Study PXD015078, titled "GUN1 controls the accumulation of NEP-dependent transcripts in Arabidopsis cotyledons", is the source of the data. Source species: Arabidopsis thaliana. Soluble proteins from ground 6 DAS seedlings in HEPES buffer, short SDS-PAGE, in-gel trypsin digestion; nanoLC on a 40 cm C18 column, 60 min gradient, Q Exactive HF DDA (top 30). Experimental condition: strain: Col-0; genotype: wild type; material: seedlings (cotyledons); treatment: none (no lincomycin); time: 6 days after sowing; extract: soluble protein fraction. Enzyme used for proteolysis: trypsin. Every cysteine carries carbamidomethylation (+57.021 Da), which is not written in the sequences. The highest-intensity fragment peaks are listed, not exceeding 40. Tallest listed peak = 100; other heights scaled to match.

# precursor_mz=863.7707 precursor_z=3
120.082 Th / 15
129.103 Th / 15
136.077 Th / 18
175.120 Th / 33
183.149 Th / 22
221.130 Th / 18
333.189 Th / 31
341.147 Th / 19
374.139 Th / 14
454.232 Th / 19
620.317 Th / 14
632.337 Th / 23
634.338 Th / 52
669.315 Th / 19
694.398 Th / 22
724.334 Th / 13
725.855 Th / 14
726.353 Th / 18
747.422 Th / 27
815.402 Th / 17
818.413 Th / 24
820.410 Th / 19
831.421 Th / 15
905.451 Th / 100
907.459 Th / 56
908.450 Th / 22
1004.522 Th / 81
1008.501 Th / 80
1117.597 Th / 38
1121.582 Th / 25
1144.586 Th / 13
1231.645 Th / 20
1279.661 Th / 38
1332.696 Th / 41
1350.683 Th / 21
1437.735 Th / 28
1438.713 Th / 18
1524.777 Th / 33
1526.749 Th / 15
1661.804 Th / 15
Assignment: LPM[Oxidation]ENTLIHSSAGTLTCLSMAGIR [confident]
Molecular formula: C108H185N31O36S3
Theoretical neutral mass: 2588.2761 Da
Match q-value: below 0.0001
Source protein: Aspartyl protease AED3 (AED3, O04496)
Position in protein: 389-412
Taxon: Arabidopsis thaliana
Observed mass: 2588.290 Da
Order not fixed by the main ion series: L1-L7, G13-T14, S19-I23
Interpreted peaks:
* 175.120 = y1
* 183.149 = a2
* 374.139 = internal PM[Oxidation]E
* 454.232 = y8²⁺
* 620.317 = b11²⁺
* 634.338 = y6
* 725.855 = b14-H2O²⁺
* 726.353 = b14-NH3²⁺
* 747.422 = y7
* 815.402 = b7
* 831.421 = y16²⁺
* 907.459 = y8
* 1008.501 = y9
* 1121.582 = y10
* 1279.661 = y12
* 1332.696 = y13-H2O
* 1350.683 = y13
* 1437.735 = y14
* 1524.777 = y15
* 1661.804 = y16